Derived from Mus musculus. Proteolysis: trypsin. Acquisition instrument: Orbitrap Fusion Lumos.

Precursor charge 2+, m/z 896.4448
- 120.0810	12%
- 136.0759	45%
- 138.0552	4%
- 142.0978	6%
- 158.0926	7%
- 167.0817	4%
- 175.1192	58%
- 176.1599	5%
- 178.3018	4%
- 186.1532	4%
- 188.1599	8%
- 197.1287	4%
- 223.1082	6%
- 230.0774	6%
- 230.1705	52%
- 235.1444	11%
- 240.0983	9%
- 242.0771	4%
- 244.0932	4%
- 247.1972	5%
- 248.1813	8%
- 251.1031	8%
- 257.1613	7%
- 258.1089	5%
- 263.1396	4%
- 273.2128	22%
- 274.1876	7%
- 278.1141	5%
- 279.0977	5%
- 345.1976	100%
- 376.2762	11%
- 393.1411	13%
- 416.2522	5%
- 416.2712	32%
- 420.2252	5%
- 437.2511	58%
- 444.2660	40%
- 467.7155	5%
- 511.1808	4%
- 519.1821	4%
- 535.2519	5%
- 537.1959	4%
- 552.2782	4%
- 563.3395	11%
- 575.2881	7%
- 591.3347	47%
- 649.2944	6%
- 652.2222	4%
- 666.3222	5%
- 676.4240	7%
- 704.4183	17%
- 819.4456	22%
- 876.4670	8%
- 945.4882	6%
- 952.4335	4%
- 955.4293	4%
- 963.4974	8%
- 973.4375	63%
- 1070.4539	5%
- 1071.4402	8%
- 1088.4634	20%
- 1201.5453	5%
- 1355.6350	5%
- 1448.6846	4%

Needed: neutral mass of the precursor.
It is 1790.875 Da, since (m/z − 1.00728) × 2 gives that value.

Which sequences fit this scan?
(tmt)-DVFLN(deam)GSYNDYVR
Estimated probability: 99%

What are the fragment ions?
imm(F) at 120.0810; imm(Y) at 136.0759; y1-NH3 at 158.0926; y1 at 175.1192; int(SY-CO) at 223.1082; int(ND) at 230.0774; cleaved tag at 230.1705; int(YV-CO) at 235.1444; int(SY) at 251.1031; y2-NH3 at 257.1613; int(YV) at 263.1396; y2 at 274.1876; int(YN) at 278.1141; int(DY) at 279.0977; b1 at 345.1976; int(YND) at 393.1411; a2 at 416.2712; y3-NH3 at 420.2252; y3 at 437.2511; b2 at 444.2660; y4-NH3 at 535.2519; y4 at 552.2782; a3 at 563.3395; b3 at 591.3347; y5-NH3 at 649.2944; y5 at 666.3222; a4 at 676.4240; b4 at 704.4183; b5 at 819.4456; b6 at 876.4670; b7-H2O at 945.4882; y8-H2O at 955.4293; b7 at 963.4974; y8 at 973.4375; y9-H2O at 1070.4539; y9-NH3 at 1071.4402; y9 at 1088.4634; y10 at 1201.5453; b10 at 1355.6350

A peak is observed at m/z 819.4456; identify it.
It is b5 at m/z 819.4456: the first 5 residues (DVFLN), charge 1+.

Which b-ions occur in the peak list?
b1, b2, b3, b4, b5, b6, b7 and b10.